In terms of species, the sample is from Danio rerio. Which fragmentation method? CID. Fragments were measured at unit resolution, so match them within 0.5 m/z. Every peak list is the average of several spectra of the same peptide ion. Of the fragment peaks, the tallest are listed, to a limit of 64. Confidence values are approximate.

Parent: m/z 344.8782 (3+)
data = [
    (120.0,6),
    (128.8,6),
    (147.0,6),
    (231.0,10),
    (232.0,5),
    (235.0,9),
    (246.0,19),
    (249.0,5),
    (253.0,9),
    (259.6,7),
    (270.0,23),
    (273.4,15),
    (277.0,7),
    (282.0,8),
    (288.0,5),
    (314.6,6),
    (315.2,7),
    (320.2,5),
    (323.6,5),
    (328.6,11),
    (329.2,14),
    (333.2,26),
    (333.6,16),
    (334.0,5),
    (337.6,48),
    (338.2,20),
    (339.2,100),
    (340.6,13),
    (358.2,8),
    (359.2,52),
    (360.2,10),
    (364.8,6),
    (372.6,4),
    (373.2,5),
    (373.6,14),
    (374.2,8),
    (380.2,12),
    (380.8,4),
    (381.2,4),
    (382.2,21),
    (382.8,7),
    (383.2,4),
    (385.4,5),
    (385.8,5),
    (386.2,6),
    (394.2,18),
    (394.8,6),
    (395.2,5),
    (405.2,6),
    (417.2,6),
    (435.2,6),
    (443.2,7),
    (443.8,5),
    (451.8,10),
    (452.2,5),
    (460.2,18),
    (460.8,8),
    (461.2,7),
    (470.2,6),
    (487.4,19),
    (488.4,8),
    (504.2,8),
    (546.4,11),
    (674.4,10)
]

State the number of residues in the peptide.
Its length is 8 residues.

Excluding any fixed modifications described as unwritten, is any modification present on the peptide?
The answer is no.

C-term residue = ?
Lysine [K].

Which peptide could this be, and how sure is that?
#1 LRFEQLVK 99%

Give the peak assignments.
339.2 (precursor-H2O+++), 359.2 (y3), 337.6 (b5++), 270.0 (b2), 382.2 (y6++), 487.4 (y4), 246.0 (y2), 394.2 (b6++), 460.2 (y7++), 546.4 (b4), 674.4 (b5), 360.2 (y3 M+1), 488.4 (y4 M+1), 147.0 (y1), 417.2 (b3), 120.0 (imm. F), 443.8 (b7++)

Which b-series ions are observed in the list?
b2, b3, b4, b5, b6 and b7.